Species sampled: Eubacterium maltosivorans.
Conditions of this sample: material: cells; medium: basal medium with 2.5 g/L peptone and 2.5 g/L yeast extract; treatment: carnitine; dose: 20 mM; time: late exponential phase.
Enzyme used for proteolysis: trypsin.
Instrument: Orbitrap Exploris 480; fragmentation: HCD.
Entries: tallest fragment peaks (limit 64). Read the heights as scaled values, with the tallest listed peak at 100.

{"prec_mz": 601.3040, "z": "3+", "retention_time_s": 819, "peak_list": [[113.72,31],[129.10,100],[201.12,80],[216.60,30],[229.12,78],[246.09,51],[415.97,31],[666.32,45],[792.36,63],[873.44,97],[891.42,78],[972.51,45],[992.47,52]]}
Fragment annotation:
mz,ion
792.36,y6
891.42,y7
992.47,y8
666.32,y11 2+
129.10,y1-H2O
ID: IKDNPEITVEDHYTK
Confidence: fairly confident, 90%
Next best: none
Mods: none; Error: +0.4 ppm; Cleavages seen: 4 of 14; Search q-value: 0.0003; Species: Eubacterium maltosivorans; Measured neutral mass: 1800.890 Da; Stretches of unproven order: I1-N4, P5-I7, E10-K15